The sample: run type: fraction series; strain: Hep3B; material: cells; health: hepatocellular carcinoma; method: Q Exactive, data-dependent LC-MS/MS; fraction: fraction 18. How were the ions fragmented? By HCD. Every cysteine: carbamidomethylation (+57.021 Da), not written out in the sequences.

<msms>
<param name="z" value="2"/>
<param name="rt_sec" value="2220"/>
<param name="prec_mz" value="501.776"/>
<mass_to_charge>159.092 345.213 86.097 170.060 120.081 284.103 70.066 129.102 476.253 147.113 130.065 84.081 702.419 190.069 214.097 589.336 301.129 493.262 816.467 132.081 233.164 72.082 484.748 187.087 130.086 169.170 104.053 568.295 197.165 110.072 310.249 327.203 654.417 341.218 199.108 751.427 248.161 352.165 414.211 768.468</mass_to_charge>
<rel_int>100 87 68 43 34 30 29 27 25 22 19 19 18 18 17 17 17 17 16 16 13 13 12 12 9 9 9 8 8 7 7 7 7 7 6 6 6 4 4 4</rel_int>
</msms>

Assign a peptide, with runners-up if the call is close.
WNLLMPTK, 0.99

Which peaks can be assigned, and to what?
mz,ion
70.066,immonium P
84.081,immonium K-NH3
86.097,immonium L/I
104.053,immonium M
129.102,y1-H2O
130.086,y1-NH3
147.113,y1
159.092,immonium W
199.108,PT internal
248.161,y2
284.103,b2-NH3
301.129,b2
327.203,y3-H2O
341.218,NLL internal
345.213,y3
414.211,b3
476.253,y4
493.262,precursor-NH3(2+)
589.336,y5
702.419,y6
816.467,y7

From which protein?
ELMO domain-containing protein 2 (ELMOD2, Q8IZ81), residues 135 to 142.

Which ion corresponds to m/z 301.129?
The peak at m/z 301.129 is assigned to b2, which represents the first 2 residues (WN), charge 1+.

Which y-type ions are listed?
y1, y2, y3, y4, y5, y6 and y7.